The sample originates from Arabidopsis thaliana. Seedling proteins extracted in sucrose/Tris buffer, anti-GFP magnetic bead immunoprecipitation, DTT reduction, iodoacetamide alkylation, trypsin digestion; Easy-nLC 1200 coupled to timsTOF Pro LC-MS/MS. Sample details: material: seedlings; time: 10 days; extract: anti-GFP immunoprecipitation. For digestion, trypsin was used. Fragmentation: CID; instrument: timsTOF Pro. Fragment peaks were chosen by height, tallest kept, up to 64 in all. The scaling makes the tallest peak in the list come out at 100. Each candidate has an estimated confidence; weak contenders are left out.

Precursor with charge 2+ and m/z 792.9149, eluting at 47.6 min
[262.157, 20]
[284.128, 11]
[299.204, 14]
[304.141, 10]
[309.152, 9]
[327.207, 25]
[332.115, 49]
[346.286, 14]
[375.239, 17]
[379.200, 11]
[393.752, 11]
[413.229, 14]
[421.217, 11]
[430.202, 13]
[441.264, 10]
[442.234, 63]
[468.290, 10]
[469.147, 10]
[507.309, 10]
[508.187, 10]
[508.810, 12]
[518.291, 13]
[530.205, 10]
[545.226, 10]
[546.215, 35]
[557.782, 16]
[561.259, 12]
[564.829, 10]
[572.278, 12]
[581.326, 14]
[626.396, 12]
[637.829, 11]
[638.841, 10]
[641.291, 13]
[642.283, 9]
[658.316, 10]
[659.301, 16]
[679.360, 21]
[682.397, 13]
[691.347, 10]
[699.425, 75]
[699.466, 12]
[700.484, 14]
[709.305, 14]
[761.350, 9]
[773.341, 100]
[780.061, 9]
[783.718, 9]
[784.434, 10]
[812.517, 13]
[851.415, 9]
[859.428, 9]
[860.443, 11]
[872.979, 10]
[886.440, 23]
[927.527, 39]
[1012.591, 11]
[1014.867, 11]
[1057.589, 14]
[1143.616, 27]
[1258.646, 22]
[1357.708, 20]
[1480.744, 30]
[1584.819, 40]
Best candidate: [+57.0215]-GIVDSEDLPLNISR
Conf.: more likely than not, 75%
Other possibilities: none of these - less likely, 25%
Fragment annotation: b7 773.341, y6 699.425, b4 442.234, DSE internal 332.115, y10 1143.616, b3 327.207, y11 1258.646, y12++ 679.360, y12 1357.708, y2 262.157, y3 375.239, y6-NH3 682.397, y7 812.517, b6 658.316